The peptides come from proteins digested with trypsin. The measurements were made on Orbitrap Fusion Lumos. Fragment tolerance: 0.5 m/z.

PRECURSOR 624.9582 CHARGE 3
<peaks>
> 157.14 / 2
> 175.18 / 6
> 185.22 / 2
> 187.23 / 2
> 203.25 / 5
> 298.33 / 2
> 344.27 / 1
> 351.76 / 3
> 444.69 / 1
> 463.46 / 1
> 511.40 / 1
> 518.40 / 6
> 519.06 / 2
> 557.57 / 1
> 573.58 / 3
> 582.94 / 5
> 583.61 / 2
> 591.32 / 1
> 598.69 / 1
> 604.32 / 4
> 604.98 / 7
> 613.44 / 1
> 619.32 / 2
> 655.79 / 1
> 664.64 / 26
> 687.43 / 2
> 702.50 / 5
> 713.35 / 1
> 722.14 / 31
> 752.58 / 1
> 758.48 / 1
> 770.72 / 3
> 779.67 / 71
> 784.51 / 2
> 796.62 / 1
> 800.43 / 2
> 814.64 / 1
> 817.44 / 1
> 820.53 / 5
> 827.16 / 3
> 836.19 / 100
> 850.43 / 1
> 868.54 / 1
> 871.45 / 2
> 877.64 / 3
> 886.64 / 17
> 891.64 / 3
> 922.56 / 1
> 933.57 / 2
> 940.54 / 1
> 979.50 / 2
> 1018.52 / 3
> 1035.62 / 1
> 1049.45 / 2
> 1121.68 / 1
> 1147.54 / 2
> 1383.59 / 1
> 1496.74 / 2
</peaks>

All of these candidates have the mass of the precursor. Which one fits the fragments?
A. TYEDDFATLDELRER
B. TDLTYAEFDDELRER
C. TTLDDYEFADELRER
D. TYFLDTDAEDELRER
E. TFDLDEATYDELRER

C, peptide TTLDDYEFADELRER. Matched ions (b and y): 6 for A, 8 for B, 15 for C, 6 for D and 6 for E.

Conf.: very strong
Assigned peaks: y4 at 573.58, y5 at 702.50, y5^2 at 351.76, y9^2 at 582.94, y10^2 at 664.64, y11^2 at 722.14, y12^2 at 779.67, y13^2 at 836.19, y14^2 at 886.64, b2 at 203.25, y7-NH3 at 871.45, y8-NH3 at 1018.52, y13-H2O^2 at 827.16, y14-H2O^2 at 877.64, b2-H2O at 185.22, b3-H2O at 298.33, b7-H2O at 820.53